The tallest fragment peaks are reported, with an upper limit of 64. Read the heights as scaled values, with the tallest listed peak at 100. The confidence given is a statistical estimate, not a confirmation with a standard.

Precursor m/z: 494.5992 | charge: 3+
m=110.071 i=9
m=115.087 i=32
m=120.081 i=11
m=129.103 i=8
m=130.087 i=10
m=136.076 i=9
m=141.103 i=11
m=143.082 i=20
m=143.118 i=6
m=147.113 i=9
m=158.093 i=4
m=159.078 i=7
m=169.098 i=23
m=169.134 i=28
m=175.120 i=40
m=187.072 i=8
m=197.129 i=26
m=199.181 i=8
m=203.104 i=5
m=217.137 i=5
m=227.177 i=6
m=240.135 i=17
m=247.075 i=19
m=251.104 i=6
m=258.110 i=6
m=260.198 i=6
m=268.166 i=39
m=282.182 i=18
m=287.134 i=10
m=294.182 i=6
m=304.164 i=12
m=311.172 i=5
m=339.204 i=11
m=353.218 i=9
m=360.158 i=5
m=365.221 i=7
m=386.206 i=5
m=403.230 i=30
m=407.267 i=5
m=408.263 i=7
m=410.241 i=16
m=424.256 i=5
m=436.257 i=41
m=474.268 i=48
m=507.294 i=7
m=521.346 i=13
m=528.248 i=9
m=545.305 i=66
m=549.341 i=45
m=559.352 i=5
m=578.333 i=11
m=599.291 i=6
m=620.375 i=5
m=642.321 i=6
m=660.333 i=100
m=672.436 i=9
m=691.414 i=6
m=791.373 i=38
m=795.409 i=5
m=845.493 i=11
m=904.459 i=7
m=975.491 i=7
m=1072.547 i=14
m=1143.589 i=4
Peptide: AAPVAPALMDAAVER (very strong, 99%)
PTMs: none | Elemental formula: C64H108N18O20S | Calculated mass: 1480.7708 Da | Error: +3.4 ppm | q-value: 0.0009 | Neutral mass: 1480.776 Da | Peptide ends: one end was not made by the enzyme | Stretches of unproven order: none
Fragment assignments: 115.09 = a2 | 141.10 = int(AP-CO) | 143.08 = b2 | 158.09 = y1-NH3 | 159.08 = int(DA-CO) | 169.10 = int(AP) | 169.13 = int(PV-CO) | 175.12 = y1 | 187.07 = int(DA) | 197.13 = int(PV) | 240.14 = b3 | 247.08 = int(MD) | 258.11 = int(DAA) | 268.17 = int(APV) | 282.18 = int(PAL) | 287.13 = y2-NH3 | 304.16 = y2 | 339.20 = b4 | 353.22 = int(APAL) | 360.16 = int(LMD) | 365.22 = int(PVAP) | 386.21 = y3-NH3 | 403.23 = y3 | 410.24 = b5 | 436.26 = int(PVAPA) | 474.27 = y4 | 507.29 = b6 | 528.25 = int(PALMD) | 545.31 = y5 | 549.34 = int(PVAPAL) | 578.33 = b7 | 599.29 = int(PALMDA) | 642.32 = y6-H2O | 660.33 = y6 | 691.41 = b8 | 791.37 = y7 | 904.46 = y8 | 975.49 = y9 | 1072.55 = y10 | 1143.59 = y11

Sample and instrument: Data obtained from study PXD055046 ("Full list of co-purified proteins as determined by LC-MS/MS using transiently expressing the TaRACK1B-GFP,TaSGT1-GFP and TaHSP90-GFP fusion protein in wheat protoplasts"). This sample is of Triticum aestivum origin. GFP-tagged wheat proteins TaRACK1B, TaSGT1 and TaHSP90 were transiently expressed in wheat protoplasts and immunoprecipitated to identify their co-purifying interacting proteins by LC-MS/MS. Each run holds the pull-down of one bait protein. Recorded for this sample: material: protoplasts; genotype: transient expression of TaSGT1-GFP; treatment: bait TaSGT1-GFP; time: 16 h after transfection; extract: immunoprecipitation eluate. Digestion protease: trypsin. Method used for fragmentation: HCD.